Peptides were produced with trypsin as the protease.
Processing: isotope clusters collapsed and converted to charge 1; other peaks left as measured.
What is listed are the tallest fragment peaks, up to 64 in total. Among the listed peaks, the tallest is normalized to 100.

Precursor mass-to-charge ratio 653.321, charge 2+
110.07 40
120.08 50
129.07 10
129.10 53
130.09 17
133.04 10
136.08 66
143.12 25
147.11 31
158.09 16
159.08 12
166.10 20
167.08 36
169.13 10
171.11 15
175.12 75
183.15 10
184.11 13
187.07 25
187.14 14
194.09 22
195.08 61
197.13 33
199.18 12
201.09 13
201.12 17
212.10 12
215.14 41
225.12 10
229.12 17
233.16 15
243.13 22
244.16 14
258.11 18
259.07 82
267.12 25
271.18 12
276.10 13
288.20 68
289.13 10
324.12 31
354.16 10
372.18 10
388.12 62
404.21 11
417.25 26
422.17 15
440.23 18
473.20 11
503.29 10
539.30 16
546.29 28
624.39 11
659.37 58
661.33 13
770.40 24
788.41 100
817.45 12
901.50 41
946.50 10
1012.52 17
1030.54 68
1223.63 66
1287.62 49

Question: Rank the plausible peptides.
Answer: QM[+15.9949]EIELEELR, very strong

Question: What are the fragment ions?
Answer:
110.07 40 ?
120.08 50 ?
129.07 10 ?
129.10 53 ?
130.09 17 ?
133.04 10 ?
136.08 66 ?
143.12 25 ?
147.11 31 ?
158.09 16 y1-NH3
159.08 12 ?
166.10 20 ?
167.08 36 ?
169.13 10 ?
171.11 15 ?
175.12 75 y1
183.15 10 ?
184.11 13 ?
187.07 25 ?
187.14 14 ?
194.09 22 ?
195.08 61 ?
197.13 33 ?
199.18 12 ?
201.09 13 ?
201.12 17 ?
212.10 12 b2-CH4SO
215.14 41 ?
225.12 10 ?
229.12 17 ?
233.16 15 ?
243.13 22 ?
244.16 14 ?
258.11 18 ?
259.07 82 b2-NH3
267.12 25 ?
271.18 12 y2-NH3
276.10 13 b2
288.20 68 y2
289.13 10 ?
324.12 31 ?
354.16 10 internal EIE-H2O
372.18 10 internal EIE
388.12 62 b3-NH3
404.21 11 ?
417.25 26 y3
422.17 15 ?
440.23 18 ?
473.20 11 ?
503.29 10 ?
539.30 16 ?
546.29 28 y4
624.39 11 ?
659.37 58 y5
661.33 13 ?
770.40 24 y6-H2O
788.41 100 y6
817.45 12 ?
901.50 41 y7
946.50 10 ?
1012.52 17 y8-H2O
1030.54 68 y8
1223.63 66 ?
1287.62 49 ?

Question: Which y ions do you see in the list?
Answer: y1, y2, y3, y4, y5, y6, y7 and y8.

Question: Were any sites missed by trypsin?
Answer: Missed sites: 0.